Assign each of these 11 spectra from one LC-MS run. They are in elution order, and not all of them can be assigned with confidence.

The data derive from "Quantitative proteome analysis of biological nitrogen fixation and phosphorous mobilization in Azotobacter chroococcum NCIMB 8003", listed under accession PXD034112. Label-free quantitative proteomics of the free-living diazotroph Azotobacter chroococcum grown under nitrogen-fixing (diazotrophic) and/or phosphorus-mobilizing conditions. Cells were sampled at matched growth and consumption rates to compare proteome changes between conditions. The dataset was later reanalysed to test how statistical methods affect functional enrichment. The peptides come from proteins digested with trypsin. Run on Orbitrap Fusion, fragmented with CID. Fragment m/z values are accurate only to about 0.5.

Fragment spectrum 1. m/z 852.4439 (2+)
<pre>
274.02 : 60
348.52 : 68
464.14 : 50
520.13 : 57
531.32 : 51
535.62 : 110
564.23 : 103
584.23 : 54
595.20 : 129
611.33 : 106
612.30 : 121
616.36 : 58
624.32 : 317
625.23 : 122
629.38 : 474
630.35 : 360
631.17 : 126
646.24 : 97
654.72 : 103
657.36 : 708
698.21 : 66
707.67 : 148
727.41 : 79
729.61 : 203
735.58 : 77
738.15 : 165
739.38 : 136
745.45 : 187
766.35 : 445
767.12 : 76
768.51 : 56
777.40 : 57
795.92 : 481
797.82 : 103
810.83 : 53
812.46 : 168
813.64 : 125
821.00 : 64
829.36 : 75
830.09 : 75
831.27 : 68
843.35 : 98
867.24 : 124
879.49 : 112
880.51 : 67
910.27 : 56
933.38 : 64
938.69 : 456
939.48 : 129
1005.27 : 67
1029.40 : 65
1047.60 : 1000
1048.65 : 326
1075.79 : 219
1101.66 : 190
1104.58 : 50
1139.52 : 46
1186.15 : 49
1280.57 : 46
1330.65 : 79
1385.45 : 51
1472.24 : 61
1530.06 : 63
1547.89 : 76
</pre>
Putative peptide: FVSGEHPALHPGQTAR (confidence 90%)
Fragment matches: b5 (520.13), y6-H2O (611.33), y6-NH3 (612.30), y6 (629.38), b6 (657.36), y14++ (729.61), y7 (766.35), p-H2O++ (843.35), y8 (879.49), y8 13C (880.51), b9 (938.69), y10 (1047.60), y10 13C (1048.65)

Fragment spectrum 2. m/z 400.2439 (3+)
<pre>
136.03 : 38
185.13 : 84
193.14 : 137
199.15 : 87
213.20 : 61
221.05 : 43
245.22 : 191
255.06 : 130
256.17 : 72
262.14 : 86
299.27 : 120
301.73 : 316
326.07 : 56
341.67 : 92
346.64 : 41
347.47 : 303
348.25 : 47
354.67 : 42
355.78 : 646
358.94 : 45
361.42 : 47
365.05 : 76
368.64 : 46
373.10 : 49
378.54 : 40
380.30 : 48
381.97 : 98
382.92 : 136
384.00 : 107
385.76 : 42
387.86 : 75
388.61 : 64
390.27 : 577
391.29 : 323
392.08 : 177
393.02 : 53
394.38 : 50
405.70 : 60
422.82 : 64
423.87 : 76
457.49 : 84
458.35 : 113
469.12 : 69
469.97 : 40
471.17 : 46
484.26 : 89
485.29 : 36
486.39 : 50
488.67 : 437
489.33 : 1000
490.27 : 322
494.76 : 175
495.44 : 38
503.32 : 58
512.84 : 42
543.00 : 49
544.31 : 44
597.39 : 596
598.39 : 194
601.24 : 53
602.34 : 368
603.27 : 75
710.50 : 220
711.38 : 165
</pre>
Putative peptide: RVNGGLLVQSR (confidence 99%)
Fragment matches: y4++ or y2-NH3 (245.22), y2 (262.14), b6++ (299.27), y5++ (301.73), b7++ (355.78), y3 (390.27), b5 (484.26), b5 13C (485.29), y4 (489.33), y4 13C (490.27), b6 (597.39), b6 13C (598.39), y5 (602.34), y5 13C (603.27), b7 (710.50)

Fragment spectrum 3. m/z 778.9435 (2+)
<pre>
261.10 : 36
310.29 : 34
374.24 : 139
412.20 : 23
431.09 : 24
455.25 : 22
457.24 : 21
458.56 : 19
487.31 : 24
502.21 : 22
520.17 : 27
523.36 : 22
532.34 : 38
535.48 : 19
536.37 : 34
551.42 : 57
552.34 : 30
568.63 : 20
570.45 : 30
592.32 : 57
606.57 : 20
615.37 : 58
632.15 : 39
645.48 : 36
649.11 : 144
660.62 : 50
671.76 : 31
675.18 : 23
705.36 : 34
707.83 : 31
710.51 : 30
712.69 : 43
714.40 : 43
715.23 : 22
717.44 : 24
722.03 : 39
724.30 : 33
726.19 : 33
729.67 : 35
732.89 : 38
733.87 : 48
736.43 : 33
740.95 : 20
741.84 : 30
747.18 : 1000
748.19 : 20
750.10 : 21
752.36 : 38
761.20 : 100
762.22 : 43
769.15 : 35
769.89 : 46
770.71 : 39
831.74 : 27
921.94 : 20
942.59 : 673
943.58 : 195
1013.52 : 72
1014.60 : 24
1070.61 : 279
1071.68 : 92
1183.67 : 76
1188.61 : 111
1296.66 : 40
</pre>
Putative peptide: M[+15.9949]ILLGAPGAGKGTQAR (confidence 99%)
Fragment matches: b2 (261.10), y3 or b3 (374.24), y4-H2O (457.24), b4 (487.31), y5 (532.34), b6 (615.37), y14++ (649.11), y7 (717.44), y10 (942.59), y10 13C (943.58), y11 (1013.52), y11 13C (1014.60), y12 (1070.61), y12 13C (1071.68), y14 (1296.66)

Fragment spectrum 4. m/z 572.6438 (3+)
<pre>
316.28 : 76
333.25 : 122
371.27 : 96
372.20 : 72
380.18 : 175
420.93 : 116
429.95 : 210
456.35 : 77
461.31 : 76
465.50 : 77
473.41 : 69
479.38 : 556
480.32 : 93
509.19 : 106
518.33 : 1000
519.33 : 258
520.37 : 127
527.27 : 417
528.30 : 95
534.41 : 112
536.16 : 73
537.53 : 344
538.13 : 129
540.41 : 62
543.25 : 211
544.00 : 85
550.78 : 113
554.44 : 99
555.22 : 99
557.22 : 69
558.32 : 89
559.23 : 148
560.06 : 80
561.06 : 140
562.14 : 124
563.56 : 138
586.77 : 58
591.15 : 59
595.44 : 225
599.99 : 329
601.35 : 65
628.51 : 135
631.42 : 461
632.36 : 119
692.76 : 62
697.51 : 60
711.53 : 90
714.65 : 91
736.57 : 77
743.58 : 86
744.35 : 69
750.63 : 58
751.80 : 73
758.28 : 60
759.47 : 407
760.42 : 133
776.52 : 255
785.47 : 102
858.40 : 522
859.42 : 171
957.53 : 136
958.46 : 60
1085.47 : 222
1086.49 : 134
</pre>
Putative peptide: SPSPSAPSFVQIGQSVK (confidence 99%)
Fragment matches: y3 (333.25), b9-H2O++ or y8-H2O++ (420.93), y8++ or b9++ (429.95), b5 (456.35), y4 (461.31), b10++ (479.38), b6-H2O (509.19), y5 (518.33), y5 13C (519.33), b6 (527.27), b6 13C (528.30), b11-H2O++ (534.41), b11++ (543.25), y11++ (595.44), b12++ (599.99), b13++ (628.51), y6 (631.42), y6 13C (632.36), y7 (759.47), y7 13C (760.42), b16-H2O++ (776.52), b16++ (785.47), b9 (858.40), b9 13C (859.42), b10 (957.53), b10 13C (958.46), b11 (1085.47), b11 13C (1086.49)

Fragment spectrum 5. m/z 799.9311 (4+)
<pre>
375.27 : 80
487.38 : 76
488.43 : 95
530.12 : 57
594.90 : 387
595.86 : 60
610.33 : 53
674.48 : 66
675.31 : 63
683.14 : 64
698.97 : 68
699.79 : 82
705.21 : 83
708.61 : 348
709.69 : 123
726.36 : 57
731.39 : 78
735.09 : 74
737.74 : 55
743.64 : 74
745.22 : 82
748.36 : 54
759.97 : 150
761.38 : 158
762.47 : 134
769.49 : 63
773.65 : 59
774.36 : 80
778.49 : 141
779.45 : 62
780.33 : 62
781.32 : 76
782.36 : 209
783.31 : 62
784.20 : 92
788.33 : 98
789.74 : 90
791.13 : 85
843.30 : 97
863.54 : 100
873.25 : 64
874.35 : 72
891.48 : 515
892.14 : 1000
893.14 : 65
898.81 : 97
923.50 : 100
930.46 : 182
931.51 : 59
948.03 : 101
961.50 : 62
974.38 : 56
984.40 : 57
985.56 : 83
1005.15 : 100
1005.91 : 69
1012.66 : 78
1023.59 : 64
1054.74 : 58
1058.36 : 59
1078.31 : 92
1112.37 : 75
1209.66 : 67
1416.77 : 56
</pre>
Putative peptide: IELSSSQQTDVNLPYITADQTGPKHLNVK (confidence 99%)
Fragment matches: b5 (530.12), y16+++ or b11++ (594.90), y5 (610.33), y13++ (705.21), b13++ (708.61), b7 (745.22), y14++ (761.38), y15++ (843.30), b8 (873.25), y16++ (891.48), y17++ or y26+++ (948.03), b9 (974.38), y27+++ (985.56), y18++ (1005.15), y19++ (1054.74), y20++ (1112.37)

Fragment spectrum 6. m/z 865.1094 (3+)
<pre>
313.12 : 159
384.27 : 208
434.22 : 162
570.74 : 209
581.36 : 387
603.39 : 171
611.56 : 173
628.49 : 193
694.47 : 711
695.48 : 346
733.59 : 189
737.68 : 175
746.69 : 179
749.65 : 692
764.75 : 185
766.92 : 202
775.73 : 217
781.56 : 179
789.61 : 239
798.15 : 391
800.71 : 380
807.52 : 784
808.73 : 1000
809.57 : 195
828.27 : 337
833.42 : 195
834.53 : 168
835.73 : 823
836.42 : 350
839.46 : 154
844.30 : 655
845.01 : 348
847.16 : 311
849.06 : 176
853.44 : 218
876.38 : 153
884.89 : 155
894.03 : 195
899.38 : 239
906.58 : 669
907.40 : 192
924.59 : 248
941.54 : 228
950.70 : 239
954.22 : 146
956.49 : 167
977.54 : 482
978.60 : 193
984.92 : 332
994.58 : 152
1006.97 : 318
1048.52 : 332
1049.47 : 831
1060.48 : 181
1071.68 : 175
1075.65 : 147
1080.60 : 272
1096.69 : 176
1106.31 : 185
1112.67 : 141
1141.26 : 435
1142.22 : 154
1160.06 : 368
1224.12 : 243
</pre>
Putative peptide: KDGSVTAGNASSLNDGAAAVLLM[+15.9949]SAEK (confidence 45%); alternatively KDGSVTAGNASSINDGAAAVLLM[+15.9949]SAEK (confidence 45%)
These differ only by I and L, which have the same mass.
Fragment matches for the leading candidate: y4 (434.22), y5 (581.36), y6 (694.47), y6 13C (695.48), y7 (807.52), b18++ (808.73), b19++ (844.30), y17++ (847.16), b20++ (894.03), y8 (906.58), y8 13C (907.40), b21-H2O++ (941.54), b21++ (950.70), y9 (977.54), y9 13C (978.60), y21-H2O++ (994.58), b22++ (1006.97), y10 (1048.52), b23-H2O++ (1071.68), b12 (1075.65), b23++ (1080.60), b25++ (1160.06), b26++ or y26-H2O++ (1224.12)

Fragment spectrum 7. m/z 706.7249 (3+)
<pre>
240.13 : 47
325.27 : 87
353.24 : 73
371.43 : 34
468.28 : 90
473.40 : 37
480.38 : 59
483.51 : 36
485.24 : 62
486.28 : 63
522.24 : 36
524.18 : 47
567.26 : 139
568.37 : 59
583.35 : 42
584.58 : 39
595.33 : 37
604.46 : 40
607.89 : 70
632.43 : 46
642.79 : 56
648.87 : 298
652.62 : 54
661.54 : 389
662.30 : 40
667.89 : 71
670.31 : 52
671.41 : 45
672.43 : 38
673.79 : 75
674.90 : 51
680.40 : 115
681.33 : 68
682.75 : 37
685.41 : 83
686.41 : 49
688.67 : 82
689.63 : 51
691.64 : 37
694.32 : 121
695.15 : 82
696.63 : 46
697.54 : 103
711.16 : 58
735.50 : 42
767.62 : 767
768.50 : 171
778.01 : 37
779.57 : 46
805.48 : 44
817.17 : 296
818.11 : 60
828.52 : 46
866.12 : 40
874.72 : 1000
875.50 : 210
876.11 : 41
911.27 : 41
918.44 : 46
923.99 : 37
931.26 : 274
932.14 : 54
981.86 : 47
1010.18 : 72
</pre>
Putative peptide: VGTIDVLVNNAGITRDASFR (confidence 99%)
Fragment matches: b3-H2O (240.13), b4-H2O (353.24), b5-H2O (468.28), y4 (480.38), b5 (486.28), b6-H2O (567.26), b6-H2O 13C (568.37), y5 (595.33), y11++ (604.46), y12++ (661.54), b7-H2O (680.40), y14++ (767.62), y15++ (817.17), y16++ (874.72), y17++ (931.26), y19++ (1010.18)

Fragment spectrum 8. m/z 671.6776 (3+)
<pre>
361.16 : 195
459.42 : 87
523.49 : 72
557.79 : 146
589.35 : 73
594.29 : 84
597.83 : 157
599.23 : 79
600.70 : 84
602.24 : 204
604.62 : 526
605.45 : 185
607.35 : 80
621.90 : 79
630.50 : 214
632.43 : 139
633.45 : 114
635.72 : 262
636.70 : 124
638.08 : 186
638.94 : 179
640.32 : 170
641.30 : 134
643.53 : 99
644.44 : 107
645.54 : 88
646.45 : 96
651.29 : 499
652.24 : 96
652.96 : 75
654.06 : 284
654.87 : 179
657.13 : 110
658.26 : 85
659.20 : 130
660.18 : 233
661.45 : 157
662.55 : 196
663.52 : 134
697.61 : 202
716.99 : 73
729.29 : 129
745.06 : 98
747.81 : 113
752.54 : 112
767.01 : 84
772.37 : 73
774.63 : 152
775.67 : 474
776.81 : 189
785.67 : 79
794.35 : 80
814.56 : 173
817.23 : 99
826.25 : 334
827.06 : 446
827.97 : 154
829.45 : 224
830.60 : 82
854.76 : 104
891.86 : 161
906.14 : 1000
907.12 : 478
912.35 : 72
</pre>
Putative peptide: TTC[+57.0215]TGVEMFRKLLDEGR (confidence 90%)
Fragment matches: y3 (361.16), y5 (589.35), b6-H2O (602.24), y15+++ (604.62), y11++ (697.61), y13++ (775.67), y14++ (826.25), b14++ (827.06), y15++ (906.14)

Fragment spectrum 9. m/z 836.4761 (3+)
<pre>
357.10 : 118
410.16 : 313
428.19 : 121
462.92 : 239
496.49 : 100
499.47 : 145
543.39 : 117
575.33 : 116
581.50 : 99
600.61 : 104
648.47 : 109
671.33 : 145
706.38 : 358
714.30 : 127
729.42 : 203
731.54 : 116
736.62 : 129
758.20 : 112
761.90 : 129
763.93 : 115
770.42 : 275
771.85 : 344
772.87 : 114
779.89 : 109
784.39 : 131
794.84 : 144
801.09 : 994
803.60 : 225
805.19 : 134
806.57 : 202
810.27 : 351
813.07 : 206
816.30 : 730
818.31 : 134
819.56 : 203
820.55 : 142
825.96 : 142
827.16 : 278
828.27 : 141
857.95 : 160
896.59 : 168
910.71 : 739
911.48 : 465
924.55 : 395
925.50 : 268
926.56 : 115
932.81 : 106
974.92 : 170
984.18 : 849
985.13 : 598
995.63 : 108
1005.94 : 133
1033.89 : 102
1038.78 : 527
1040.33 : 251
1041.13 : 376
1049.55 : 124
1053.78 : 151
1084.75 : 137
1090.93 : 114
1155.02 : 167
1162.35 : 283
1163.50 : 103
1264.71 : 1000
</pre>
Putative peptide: ALNELFPNWKELGAPLNTPVKR (confidence 99%)
Fragment matches: b4-H2O (410.16), b4 (428.19), y8++ (462.92), y4 (499.47), b6-NH3 (671.33), y6 (714.30), y14++ (805.19), y21+++ (813.07), y16++ (910.71), y8 (924.55), y8 13C (925.50), y17++ (984.18), y9 (995.63), b19++ (1053.78), y20++ (1162.35)

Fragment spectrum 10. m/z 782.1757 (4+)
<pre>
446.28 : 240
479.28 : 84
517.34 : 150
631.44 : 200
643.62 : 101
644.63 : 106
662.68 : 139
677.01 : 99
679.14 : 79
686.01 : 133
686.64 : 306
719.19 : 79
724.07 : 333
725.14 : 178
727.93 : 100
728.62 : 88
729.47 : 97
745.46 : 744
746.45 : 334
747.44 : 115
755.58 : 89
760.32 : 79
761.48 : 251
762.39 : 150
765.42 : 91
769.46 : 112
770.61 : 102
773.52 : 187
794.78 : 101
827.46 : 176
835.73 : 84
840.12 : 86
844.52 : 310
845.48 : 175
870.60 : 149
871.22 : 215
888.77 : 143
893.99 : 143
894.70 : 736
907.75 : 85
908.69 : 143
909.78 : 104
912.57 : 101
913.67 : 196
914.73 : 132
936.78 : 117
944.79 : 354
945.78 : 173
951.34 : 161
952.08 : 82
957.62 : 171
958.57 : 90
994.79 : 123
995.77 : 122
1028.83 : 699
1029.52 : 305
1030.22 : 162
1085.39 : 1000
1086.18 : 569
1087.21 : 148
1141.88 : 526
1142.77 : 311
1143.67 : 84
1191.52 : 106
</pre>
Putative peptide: DESVATTLEHIQQHLGQPAILVNNAGITR (confidence 90%)
Fragment matches: y4 (446.28), y5 (517.34), y6 (631.44), b20+++ (724.07), y7 (745.46), y7 13C (746.45), y8-NH3 (827.46), y8 (844.52), y8 13C (845.48), b17++ (944.79), y9 (957.62), y9 13C (958.57), b19++ (1028.83), b20++ (1085.39), b21++ (1141.88), b22++ (1191.52)

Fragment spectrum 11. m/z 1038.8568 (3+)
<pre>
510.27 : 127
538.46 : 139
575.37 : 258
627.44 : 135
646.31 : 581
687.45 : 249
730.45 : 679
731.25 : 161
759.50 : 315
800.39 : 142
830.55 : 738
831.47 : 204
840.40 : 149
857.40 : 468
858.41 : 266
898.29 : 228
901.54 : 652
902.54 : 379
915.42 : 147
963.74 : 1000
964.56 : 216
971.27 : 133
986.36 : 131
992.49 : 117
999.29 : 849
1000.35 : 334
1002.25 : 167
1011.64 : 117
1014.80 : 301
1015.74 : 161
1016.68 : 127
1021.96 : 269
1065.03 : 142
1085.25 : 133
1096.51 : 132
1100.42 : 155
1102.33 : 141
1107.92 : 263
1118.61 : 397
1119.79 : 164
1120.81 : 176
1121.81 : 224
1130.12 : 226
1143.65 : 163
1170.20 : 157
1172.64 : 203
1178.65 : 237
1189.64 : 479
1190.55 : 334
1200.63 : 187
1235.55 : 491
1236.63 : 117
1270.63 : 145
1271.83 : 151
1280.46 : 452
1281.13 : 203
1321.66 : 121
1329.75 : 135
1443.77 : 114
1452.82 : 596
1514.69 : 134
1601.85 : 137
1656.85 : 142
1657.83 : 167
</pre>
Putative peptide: GLNTAVGDEGGFAPNLASNEDALAAIAEAVEK (confidence 99%)
Fragment matches: b6-H2O (538.46), y5 (575.37), y6 (646.31), y7 (759.50), y8 (830.55), y8 13C (831.47), b9-NH3 (840.40), b9 (857.40), b9 13C (858.41), y9 (901.54), y9 13C (902.54), y18++ (915.42), y19++ (963.74), y20++ (999.29), y10 (1014.80), b23++ (1107.92), b12 (1118.61), b12 13C (1119.79), y23-H2O++ (1120.81), b13-NH3 (1172.64), b25++ (1178.65), b13 (1189.64), b13 13C (1190.55), y12 (1200.63), b26++ (1235.55), b27++ (1270.63), y26++ (1280.46), y13 (1329.75), y14 (1443.77), y16 (1601.85)